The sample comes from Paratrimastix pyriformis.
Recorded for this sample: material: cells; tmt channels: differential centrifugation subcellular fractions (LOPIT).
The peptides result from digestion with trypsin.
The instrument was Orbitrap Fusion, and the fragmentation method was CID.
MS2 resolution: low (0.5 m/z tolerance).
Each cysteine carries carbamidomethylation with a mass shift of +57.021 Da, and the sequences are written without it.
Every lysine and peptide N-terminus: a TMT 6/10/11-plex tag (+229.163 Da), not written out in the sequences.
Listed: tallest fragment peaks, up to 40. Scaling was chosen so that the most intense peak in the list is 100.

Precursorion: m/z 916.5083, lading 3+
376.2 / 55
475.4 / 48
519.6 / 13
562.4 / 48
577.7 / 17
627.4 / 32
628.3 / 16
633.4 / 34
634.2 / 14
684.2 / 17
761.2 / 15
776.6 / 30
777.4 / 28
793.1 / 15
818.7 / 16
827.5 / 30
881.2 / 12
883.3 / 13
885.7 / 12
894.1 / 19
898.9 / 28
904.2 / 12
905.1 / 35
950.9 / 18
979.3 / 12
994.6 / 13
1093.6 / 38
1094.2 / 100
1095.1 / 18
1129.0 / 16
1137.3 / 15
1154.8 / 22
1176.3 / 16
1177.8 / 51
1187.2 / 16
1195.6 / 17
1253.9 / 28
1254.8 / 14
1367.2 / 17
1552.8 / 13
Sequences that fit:
#1 LDVPASATAVVLWTDMSQASVK (confidence 99%)
Modifications: only the fixed ones
Molecular formula: C117[13C]8H205N27[15N]2O37S
Theoretical neutral mass: 2746.4981 Da
Mass error: +1.8 ppm
Explained intensity: 53%
Observed mass: 2746.503 Da
Residues whose order the peaks leave open: L1-V10, D15-M16, S17-Q18
Fragment ions:
  376.2 y1
  1177.8 b21-H2O²⁺
  562.4 y3
  475.4 y2
  1093.6 b19²⁺
  633.4 y4
  627.4 b11²⁺
  776.6 b13²⁺
  827.5 b14²⁺
  1253.9 b11
  1154.8 b10
  950.9 b16²⁺
  684.2 b12²⁺
  1195.6 y9
  818.7 b14-H2O²⁺
  1254.8 b11 13C
  634.2 y4 13C
  1552.8 b13